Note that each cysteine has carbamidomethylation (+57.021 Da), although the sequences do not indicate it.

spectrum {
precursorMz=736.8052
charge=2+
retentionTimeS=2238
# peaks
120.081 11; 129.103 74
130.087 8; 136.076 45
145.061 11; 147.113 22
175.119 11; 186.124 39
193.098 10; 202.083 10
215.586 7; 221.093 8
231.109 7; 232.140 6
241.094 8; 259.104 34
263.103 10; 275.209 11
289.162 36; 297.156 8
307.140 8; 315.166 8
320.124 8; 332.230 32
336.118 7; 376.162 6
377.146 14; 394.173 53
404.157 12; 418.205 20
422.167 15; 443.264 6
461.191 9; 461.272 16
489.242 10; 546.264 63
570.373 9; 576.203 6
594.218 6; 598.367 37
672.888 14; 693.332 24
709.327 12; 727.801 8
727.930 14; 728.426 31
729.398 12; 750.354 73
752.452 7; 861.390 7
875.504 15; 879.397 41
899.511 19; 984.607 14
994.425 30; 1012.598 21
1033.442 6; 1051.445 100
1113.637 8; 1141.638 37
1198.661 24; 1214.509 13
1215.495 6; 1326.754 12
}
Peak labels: 175.119 -> y1, 232.140 -> y2, 289.162 -> y3, 418.205 -> y4, 489.242 -> y5, 546.264 -> y6, 693.332 -> y7, 750.354 -> y8, 879.397 -> y9, 994.425 -> y10, 1051.445 -> y11, 1214.509 -> y12, 145.061 -> b2, 202.083 -> b3, 259.104 -> b4, 422.167 -> b5, 594.218 -> b7, 861.390 -> y9-H2O, 1033.442 -> y11-H2O, 241.094 -> b4-H2O, 404.157 -> b5-H2O, 576.203 -> b7-H2O, 231.109 -> a4, 394.173 -> a5, 727.801 -> parent-H2O^2, 193.098 -> internal-GY-CO, 221.093 -> internal-GY, 336.118 -> internal-YGD, 120.081 -> Imm-F, 136.076 -> Imm-Y
Match: SGGGYGDEGFGAEGGR [very strong, 99%]
Error: -0.4 ppm | Share of listed intensity explained: 55% | Bonds covered: 14 of 15 | From protein: 30S ribosomal protein S1 (Esi_0038_0064, D8LLY2) | Protein's organism: Ectocarpus siliculosus | Neutral mass: 1471.596 Da | Order taken from the database: S1-G2
Probable co-eluting peptide: RLQTVPGFIEGKK/2 at m/z 736.93, with 147.113 -> y1, 275.209 -> y2, 332.230 -> y3, 461.272 -> y4, 598.367 -> b5, 875.504 -> y8, 899.511 -> b8, 1012.598 -> b9, 1141.638 -> b10, 1198.661 -> b11, 1326.754 -> b12

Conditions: Biological source: Ectocarpus siliculosus. Experimental condition: strain: Ec32; material: histones from isolated nuclei; extract: acid-extracted histones, SDS-PAGE gel band, protease digest. Enzymatic digestion was performed using trypsin. Precursors were fragmented using HCD; instrument: Q Exactive HF-X.